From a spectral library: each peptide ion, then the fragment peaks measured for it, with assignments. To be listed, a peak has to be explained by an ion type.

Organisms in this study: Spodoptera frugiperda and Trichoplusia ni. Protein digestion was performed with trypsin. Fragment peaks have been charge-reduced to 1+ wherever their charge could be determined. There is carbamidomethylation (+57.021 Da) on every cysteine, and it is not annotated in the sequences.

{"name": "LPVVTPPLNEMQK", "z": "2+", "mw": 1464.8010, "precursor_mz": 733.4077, "m_z": [1255.67, 1156.60, 1057.53, 956.49, 939.46, 859.43, 682.32, 649.30, 551.28, 510.33, 422.24, 409.28, 397.24, 381.29, 310.21, 296.20, 292.20, 258.14, 211.14, 201.12, 199.14, 197.13, 183.15, 169.13, 147.11, 130.09, 129.10], "int": [44, 106, 221, 1000, 75, 179, 63, 68, 99, 43, 48, 106, 96, 108, 291, 295, 59, 47, 507, 70, 41, 429, 279, 305, 77, 51, 94], "ann": ["y11", "y10", "y9", "y8", "y8-NH3", "y7", "internal PPLNEM", "y5", "internal PPLNE", "b5", "internal PPLN", "b4", "internal PVVT", "a4", "b3", "internal PVV", "b3-H2O", "y2-NH3", "b2", "internal VT", "internal VV", "internal PV", "a2", "internal PV-CO", "y1", "y1-NH3", "y1-H2O"]}
Probability: 0.99

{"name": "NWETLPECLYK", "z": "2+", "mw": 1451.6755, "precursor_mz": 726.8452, "m_z": [1152.56, 1134.55, 1023.52, 922.47, 809.39, 712.33, 663.28, 583.29, 513.21, 500.22, 430.17, 423.26, 413.15, 387.13, 310.18, 301.13, 284.10, 283.12, 273.13, 227.10, 159.09, 147.11, 136.08, 130.09, 129.10], "int": [174, 83, 185, 148, 965, 54, 114, 248, 70, 284, 203, 72, 60, 470, 153, 450, 347, 84, 1000, 154, 447, 117, 140, 65, 88], "ann": ["y9", "y9-H2O", "y8", "y7", "y6", "y5", "internal PECLY", "y4", "b4-H2O", "internal LPEC", "b3", "y3", "b3-NH3", "internal PEC", "y2", "b2", "b2-NH3", "b2-H2O", "a2", "internal PE", "immonium W", "y1", "immonium Y", "y1-NH3", "y1-H2O"]}
Probability: 0.99